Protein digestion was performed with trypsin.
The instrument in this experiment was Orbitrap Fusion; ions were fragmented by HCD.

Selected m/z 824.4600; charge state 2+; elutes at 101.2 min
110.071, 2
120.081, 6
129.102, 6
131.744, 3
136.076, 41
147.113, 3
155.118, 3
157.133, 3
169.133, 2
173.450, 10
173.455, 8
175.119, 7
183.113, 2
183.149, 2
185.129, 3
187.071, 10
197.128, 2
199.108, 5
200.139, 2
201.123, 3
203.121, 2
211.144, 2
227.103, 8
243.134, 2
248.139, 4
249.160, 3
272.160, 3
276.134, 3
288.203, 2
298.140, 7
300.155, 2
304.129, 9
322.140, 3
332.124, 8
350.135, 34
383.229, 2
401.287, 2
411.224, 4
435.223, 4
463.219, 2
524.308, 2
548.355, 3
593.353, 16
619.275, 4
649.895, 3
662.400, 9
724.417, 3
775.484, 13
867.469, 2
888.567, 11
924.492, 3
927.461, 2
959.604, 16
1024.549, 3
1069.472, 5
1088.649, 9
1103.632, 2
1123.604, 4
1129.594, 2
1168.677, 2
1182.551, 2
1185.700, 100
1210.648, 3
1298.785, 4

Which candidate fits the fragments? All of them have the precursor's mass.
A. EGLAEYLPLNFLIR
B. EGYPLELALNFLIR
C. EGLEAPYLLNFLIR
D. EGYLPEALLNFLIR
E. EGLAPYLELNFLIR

D; EGYLPEALLNFLIR. Totals of matched b and y ions: 8 for A, 12 for B, 9 for C, 16 for D and 8 for E.

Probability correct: 99%
Fragment matches: 120.081 (imm(F)), 136.076 (imm(Y)), 157.133 (int(AL-CO)), 175.119 (y1), 183.149 (int(LP-CO)), 185.129 (int(AL)), 187.071 (b2), 199.108 (int(PE-CO)), 211.144 (int(LP)), 227.103 (int(PE)), 288.203 (y2), 298.140 (int(PEA)), 322.140 (a3), 332.124 (b3-H2O), 350.135 (b3), 401.287 (y3), 411.224 (int(LPEA)), 435.223 (a4), 463.219 (b4), 524.308 (int(PEALL)), 548.355 (y4), 593.353 (y10^2+), 649.895 (y11^2+), 662.400 (y5), 775.484 (y6), 888.567 (y7), 959.604 (y8), 1088.649 (y9), 1168.677 (y10-NH3), 1185.700 (y10), 1298.785 (y11)